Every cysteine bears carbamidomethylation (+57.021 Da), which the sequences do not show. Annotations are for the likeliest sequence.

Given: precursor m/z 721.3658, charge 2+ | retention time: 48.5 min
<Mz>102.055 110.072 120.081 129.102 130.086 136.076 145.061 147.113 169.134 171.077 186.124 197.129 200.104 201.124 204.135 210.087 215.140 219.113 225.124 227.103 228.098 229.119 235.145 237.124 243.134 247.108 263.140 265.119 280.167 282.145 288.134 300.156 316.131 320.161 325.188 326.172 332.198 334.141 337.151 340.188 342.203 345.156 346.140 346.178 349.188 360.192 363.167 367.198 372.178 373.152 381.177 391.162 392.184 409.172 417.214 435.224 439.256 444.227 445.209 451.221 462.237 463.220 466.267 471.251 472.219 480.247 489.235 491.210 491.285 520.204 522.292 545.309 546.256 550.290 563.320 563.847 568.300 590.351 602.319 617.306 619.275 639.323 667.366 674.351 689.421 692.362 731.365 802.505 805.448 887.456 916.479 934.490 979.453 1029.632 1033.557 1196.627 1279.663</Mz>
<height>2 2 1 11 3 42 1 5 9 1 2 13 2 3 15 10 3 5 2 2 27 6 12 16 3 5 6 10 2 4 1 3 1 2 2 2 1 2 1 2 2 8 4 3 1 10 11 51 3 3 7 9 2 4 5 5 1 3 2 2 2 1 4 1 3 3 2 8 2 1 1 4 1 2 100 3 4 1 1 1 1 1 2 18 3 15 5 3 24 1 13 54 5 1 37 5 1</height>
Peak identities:
y1: 147.113
y2: 204.135
y3: 367.198
y4: 466.267
y5: 563.320
y6: 692.362
y7: 805.448
y8: 934.490
y9: 1033.557
y10: 1196.627
b2: 145.061
b4: 409.172
y1-H2O: 129.102
y1-NH3: 130.086
y2-H2O: 186.124
y3-H2O: 349.188
y6-H2O: 674.351
y8-H2O: 916.479
y11-H2O: 1279.663
b3-H2O: 228.098
b4-H2O: 391.162
b6-H2O: 619.275
a4: 381.177
internal-PV-CO: 169.134
internal-PV: 197.129
internal-VE-CO: 201.124
internal-EL-CO: 215.140
internal-EL-H2O: 225.124
internal-EP: 227.103
internal-VE: 229.119
internal-YV-CO: 235.145
internal-TY-CO: 237.124
internal-EL: 243.134
internal-TY-H2O: 247.108
internal-YV: 263.140
internal-TY: 265.119
internal-VYG: 320.161
internal-EPV: 326.172
internal-LEP: 340.188
internal-VEL: 342.203
internal-PVY: 360.192
internal-ELE: 372.178
internal-YVE: 392.184
internal-PVYG: 417.214
internal-LEPV: 439.256
internal-STYV: 451.221
internal-EPVY: 489.235
E immonium: 102.055
Y immonium: 136.076
Likeliest peptide: GSTYVELEPVYGK
Estimated confidence: confident
Calculated monoisotopic mass: 1440.7137 Da; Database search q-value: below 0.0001; Order not fixed by the main ion series: G1-S2

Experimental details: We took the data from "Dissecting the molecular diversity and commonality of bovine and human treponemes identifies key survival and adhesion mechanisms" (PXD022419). Recorded for this sample: organism: Treponema phagedenis; material: cell pellet. Digestion: trypsin. The peptides were measured on Q Exactive.